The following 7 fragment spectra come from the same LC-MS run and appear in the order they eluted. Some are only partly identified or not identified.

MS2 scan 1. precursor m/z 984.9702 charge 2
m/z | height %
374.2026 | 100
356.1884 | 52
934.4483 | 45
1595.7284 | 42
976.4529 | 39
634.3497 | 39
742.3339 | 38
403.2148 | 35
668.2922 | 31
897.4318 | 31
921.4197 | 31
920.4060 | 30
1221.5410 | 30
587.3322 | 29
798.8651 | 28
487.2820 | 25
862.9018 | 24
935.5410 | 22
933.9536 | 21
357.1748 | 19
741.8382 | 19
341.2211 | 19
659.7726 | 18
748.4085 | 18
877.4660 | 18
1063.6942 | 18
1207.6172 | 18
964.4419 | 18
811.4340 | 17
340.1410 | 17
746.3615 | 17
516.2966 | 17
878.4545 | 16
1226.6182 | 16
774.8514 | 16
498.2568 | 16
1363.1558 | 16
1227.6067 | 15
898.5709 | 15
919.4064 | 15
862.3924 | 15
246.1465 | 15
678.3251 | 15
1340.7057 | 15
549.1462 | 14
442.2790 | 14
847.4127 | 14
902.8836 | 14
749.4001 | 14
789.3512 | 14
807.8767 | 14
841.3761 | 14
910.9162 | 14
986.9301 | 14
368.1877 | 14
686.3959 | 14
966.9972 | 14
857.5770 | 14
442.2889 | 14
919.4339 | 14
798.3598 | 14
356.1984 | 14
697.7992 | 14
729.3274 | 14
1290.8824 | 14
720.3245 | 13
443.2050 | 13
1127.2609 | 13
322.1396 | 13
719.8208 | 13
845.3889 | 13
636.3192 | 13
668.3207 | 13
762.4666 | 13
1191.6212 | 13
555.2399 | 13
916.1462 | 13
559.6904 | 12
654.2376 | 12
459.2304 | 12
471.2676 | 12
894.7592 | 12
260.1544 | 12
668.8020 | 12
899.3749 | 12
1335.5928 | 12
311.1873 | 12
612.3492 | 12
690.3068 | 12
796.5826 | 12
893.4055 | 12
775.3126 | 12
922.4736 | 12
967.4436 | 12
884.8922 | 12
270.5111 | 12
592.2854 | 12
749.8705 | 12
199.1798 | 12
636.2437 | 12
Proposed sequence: LAYSNGKDDEQNFIQNL [0.65]
Assigned peaks:
246.1465 → y(2)
374.2026 → y(3)
487.2820 → y(4)
634.3497 → y(5)
748.4085 → y(6)
964.4419 → b(9)
1221.5410 → b(11)
1335.5928 → b(12)
668.2922 → b(12)²⁺
741.8382 → b(13)²⁺
1595.7284 → b(14)
798.3598 → b(14)²⁺
862.3924 → b(15)²⁺
919.4339 → b(16)²⁺
357.1748 → y(3)-NH3
659.7726 → b(12)-NH3²⁺
789.3512 → b(14)-H2O²⁺
910.9162 → b(16)-NH3²⁺
976.4529 → precursor-NH3²⁺
322.1396 → AYS internal
862.9018 → b(15)²⁺ 13C

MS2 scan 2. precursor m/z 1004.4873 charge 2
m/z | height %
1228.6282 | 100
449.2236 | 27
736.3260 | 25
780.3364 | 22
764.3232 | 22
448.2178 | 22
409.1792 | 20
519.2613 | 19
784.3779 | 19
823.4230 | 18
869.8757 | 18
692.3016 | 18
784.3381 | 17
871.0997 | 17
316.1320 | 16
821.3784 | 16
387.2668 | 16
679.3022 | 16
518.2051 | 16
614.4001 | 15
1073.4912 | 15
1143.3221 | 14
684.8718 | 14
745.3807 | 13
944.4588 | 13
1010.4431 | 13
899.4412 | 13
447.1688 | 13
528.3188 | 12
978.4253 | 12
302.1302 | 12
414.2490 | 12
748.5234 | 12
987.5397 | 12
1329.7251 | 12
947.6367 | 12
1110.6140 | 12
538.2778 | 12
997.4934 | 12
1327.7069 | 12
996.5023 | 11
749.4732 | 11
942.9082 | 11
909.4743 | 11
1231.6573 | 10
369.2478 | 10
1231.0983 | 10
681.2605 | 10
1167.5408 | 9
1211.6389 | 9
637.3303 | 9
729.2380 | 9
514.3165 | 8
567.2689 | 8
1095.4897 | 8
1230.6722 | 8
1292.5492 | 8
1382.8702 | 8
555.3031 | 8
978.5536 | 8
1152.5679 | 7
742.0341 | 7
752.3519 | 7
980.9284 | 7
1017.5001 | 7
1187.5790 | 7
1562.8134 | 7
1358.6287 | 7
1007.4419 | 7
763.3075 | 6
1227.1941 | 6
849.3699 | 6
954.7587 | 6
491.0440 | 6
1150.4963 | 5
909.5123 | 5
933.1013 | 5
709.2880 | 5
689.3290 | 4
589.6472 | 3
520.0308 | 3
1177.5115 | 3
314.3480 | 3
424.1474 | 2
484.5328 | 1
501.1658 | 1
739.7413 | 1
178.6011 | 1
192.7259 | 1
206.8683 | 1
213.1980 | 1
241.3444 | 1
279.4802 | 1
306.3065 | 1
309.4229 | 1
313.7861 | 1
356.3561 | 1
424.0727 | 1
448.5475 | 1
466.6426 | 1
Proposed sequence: C[+57.0215]TAGGAYVPAMADENIIVR [0.60]
Assigned peaks:
387.2668 → y(3)
614.4001 → y(5)
1228.6282 → y(11)
1327.7069 → y(12)
447.1688 → b(5)
518.2051 → b(6)
681.2605 → b(7)
780.3364 → b(8)
1150.4963 → b(12)

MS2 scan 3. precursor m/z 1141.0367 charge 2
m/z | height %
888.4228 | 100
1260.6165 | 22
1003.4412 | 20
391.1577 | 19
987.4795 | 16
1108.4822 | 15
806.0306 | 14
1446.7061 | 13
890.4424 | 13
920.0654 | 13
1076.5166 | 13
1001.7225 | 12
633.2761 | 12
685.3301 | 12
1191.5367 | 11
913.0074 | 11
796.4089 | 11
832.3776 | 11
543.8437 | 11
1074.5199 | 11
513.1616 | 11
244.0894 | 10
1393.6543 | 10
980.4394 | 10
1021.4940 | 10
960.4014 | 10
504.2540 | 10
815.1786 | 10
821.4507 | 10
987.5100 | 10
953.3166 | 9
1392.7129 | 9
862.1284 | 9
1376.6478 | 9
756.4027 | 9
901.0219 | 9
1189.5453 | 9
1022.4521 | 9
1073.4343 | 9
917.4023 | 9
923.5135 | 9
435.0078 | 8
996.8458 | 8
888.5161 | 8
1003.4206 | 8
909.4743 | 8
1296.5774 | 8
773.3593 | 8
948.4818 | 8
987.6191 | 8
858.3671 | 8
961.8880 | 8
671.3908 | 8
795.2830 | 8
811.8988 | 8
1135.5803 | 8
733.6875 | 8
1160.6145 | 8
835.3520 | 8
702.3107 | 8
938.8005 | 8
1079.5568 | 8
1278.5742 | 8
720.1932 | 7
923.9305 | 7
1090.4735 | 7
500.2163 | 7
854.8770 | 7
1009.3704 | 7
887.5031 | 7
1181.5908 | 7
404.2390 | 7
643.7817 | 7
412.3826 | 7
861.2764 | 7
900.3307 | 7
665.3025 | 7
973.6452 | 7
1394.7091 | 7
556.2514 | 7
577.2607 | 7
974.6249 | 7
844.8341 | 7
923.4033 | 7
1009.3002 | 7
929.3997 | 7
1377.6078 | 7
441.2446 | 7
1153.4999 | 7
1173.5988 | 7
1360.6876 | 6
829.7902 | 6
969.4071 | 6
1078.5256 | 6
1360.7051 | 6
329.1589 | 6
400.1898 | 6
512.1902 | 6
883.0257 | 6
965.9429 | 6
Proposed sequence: [+57.0215]-GEFLESDSVSVSVPWDDSLR [0.70]
Assigned peaks:
888.4228 → y(7)
987.4795 → y(8)
1074.5199 → y(9)
1173.5988 → y(10)
1260.6165 → y(11)
1446.7061 → y(13)
244.0894 → b(2)
391.1577 → b(3)
504.2540 → b(4)
633.2761 → b(5)
835.3520 → b(7)
1108.4822 → b(10)
1393.6543 → b(13)
773.3593 → y(6)-H2O
702.3107 → b(6)-H2O
1003.4412 → b(9)-H2O
1090.4735 → b(10)-H2O
1189.5453 → b(11)-H2O

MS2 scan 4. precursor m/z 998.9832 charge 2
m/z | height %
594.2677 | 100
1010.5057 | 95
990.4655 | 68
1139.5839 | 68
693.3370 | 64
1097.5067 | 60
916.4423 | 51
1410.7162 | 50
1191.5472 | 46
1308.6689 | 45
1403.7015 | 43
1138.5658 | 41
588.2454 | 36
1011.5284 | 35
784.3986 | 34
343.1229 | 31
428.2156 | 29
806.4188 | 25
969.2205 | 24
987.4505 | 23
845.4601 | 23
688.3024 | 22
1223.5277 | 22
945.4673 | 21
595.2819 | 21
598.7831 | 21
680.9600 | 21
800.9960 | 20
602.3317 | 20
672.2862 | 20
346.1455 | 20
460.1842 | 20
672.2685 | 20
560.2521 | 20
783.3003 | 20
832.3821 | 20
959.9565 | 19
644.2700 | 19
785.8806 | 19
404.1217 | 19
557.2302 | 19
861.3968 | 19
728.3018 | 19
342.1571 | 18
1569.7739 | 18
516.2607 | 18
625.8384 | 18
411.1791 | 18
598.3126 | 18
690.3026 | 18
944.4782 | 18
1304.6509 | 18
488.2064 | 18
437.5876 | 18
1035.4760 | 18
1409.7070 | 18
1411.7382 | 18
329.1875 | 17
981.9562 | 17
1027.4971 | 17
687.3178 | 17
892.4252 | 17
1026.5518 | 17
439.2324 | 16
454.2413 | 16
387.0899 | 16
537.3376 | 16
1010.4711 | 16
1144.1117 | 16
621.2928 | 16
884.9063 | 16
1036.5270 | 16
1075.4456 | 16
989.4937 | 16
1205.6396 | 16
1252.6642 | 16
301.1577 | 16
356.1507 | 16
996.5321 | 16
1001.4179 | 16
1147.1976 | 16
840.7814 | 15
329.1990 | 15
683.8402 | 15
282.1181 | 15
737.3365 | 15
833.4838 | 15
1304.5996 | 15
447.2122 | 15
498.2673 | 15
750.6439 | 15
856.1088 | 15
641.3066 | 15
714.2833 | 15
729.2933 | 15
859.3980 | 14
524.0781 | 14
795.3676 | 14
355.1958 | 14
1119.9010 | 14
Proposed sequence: LADQC[+57.0215]TGLQGFLVFHSFG [0.90]
Precursor mass error: +0.3 ppm
Assigned peaks:
594.2677 → y(5)
693.3370 → y(6)
806.4188 → y(7)
1010.5057 → y(9)
1138.5658 → y(10)
1308.6689 → y(12)
1409.7070 → y(13)
1569.7739 → y(14)
428.2156 → b(4)
588.2454 → b(5)
859.3980 → b(8)
987.4505 → b(9)
1191.5472 → b(11)
1304.6509 → b(12)
1403.7015 → b(13)
672.2685 → b(6)-NH3
728.3018 → b(7)-H2O
729.2933 → b(7)-NH3
560.2521 → a(5)
990.4655 → precursor-NH3²⁺
404.1217 → DQC[+57.0215] internal

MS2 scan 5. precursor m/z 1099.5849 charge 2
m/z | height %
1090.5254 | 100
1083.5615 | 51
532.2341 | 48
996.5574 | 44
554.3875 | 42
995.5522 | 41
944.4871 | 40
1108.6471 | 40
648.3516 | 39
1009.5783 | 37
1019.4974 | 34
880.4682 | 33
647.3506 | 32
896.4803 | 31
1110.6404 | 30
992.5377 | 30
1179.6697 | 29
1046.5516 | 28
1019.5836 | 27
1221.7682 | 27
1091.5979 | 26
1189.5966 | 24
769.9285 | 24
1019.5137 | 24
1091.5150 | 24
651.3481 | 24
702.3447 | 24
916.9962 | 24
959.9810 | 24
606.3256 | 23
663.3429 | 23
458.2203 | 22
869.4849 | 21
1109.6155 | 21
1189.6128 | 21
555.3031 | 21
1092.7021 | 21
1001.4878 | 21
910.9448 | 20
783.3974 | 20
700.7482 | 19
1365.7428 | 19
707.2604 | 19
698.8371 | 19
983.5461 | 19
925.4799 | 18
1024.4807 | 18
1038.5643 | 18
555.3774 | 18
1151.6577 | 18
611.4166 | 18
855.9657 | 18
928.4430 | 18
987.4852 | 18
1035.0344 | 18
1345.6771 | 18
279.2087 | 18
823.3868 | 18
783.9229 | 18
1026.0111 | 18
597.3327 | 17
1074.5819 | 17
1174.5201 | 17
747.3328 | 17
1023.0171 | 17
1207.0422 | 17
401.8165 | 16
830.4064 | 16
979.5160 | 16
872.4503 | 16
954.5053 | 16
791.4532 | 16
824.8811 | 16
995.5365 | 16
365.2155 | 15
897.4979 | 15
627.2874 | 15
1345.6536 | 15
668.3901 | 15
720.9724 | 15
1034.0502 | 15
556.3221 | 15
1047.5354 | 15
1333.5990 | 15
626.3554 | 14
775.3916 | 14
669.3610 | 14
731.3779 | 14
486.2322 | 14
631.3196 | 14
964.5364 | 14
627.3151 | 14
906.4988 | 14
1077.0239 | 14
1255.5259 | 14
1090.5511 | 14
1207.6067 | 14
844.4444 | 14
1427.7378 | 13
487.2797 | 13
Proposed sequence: INNVIDNLIVAPGTFEVQIE [0.65]
Assigned peaks:
1019.4974 → y(9)
1090.5511 → y(10)
1189.6128 → y(11)
669.3610 → b(6)
783.3974 → b(7)
896.4803 → b(8)
1009.5783 → b(9)
1108.6471 → b(10)
1179.6697 → b(11)
1001.4878 → y(9)-H2O
651.3481 → b(6)-H2O
992.5377 → b(9)-NH3
1091.5979 → b(10)-NH3

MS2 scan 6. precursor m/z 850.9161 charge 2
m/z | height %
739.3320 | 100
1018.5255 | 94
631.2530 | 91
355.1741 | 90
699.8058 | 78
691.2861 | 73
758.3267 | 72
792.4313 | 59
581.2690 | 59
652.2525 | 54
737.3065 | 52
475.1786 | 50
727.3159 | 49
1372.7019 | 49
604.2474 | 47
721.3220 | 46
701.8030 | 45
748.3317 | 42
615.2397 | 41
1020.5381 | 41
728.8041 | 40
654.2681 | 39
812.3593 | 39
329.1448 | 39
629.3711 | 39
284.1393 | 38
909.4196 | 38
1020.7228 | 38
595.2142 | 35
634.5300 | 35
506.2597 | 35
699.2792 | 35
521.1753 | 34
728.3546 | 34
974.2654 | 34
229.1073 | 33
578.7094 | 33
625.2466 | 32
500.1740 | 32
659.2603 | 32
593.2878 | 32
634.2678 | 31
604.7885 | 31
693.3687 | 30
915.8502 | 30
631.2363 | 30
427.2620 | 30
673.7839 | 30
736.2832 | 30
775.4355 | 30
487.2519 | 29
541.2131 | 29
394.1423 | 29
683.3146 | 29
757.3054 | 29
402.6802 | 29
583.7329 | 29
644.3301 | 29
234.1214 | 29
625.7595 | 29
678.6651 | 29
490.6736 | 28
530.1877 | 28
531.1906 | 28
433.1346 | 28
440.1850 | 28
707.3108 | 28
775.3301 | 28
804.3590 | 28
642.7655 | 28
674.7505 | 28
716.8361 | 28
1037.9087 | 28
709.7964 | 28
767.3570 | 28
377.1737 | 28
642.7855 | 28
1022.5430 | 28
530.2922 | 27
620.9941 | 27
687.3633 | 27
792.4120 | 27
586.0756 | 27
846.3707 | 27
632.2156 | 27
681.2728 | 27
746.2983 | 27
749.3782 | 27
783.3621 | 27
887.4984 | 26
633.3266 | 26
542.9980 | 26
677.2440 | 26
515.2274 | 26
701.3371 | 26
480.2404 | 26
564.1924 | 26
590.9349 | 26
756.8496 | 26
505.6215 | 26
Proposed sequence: YPGVIYVPEPWAFY [0.55]
Assigned peaks:
329.1448 → y(2)
683.3146 → y(5)
812.3593 → y(6)
909.4196 → y(7)
530.2922 → b(5)
693.3687 → b(6)
792.4313 → b(7)
1018.5255 → b(9)
1372.7019 → b(12)

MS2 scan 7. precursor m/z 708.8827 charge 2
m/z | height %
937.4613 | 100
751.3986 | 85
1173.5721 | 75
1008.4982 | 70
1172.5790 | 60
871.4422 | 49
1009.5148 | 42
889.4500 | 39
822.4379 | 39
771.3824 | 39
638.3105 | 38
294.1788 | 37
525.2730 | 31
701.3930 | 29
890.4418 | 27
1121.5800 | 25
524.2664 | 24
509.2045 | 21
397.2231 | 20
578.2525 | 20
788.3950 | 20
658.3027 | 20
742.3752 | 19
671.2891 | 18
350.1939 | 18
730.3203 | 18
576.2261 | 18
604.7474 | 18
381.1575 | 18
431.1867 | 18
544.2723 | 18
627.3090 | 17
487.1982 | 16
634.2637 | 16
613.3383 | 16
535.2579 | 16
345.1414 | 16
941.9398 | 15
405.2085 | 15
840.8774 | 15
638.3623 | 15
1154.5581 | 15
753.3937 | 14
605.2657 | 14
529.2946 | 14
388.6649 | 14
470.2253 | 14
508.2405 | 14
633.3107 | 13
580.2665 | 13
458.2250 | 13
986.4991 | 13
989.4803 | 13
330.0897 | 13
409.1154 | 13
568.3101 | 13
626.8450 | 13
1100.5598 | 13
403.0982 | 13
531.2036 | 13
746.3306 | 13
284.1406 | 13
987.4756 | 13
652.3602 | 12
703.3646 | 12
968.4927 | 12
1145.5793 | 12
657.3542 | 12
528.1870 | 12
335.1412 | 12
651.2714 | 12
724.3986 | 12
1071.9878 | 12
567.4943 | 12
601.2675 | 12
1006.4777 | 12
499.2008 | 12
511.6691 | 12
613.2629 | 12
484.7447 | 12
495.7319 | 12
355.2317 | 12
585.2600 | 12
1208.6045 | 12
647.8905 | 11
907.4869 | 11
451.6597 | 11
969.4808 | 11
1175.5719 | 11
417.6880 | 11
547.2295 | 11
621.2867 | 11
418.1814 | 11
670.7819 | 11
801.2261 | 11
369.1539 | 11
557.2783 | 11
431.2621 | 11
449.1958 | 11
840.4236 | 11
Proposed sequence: FPGFEPLTPWIL [0.50]
Assigned peaks:
431.2621 → y(3)
578.2525 → b(5)
788.3950 → b(7)
889.4500 → b(8)
986.4991 → b(9)
1172.5790 → b(10)
284.1406 → b(3)-H2O
871.4422 → b(8)-H2O
968.4927 → b(9)-H2O
1154.5581 → b(10)-H2O
1173.5721 → b(10) 13C

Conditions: Organism(s): Homo sapiens. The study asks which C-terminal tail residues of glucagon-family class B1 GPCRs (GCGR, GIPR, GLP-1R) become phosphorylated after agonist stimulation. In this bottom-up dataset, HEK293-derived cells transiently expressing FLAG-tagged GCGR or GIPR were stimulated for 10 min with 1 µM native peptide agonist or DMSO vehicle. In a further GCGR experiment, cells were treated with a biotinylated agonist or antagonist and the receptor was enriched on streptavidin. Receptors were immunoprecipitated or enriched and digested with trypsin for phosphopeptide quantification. Sample details: strain: FreeStyle 293-F; material: cells; treatment: glucagon (1-29); dose: 1 µM; time: 10 min. For digestion, trypsin was used.